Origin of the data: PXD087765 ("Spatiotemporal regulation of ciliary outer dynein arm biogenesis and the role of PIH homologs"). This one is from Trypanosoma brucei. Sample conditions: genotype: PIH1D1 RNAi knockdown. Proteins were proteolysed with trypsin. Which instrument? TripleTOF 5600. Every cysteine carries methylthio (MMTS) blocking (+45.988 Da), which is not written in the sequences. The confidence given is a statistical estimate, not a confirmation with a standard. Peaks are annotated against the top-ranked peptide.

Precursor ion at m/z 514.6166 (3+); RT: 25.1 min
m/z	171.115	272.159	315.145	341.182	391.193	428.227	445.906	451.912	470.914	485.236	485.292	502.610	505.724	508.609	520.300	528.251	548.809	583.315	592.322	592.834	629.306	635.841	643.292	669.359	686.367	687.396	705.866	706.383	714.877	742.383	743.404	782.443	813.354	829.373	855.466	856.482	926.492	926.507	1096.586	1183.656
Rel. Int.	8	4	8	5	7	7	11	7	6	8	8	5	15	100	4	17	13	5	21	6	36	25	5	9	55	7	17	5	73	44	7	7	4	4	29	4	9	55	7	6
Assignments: 391.193: y3+, 528.251: y4+, 629.306: y5+, 742.383: y6+, 855.466: y7+, 926.507: y8+, 520.300: y9++, 548.809: y10++, 1183.656: y11+, 592.322: y11++, 635.841: y12++, 686.367: y13++, 714.877: y14++, 171.115: b2+, 272.159: b3+, 583.315: y11-H2O++, 705.866: y14-H2O++, 341.182: b4-H2O+, 485.236: b6-H2O+, 669.359: b8-H2O+, 782.443: b9-H2O+, 508.609: precursor-H2O+++, 592.834: y11++ M+1, 856.482: y7+ M+1
Assignment: IGTSSGIAIITHTDR [confident, 99%]
Error: +4.6 ppm; Bonds covered: 12 of 14; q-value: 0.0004; Protein match: deoxyribose-phosphate aldolase (Tb07.10C21.320, Q582I3); Location: 261-275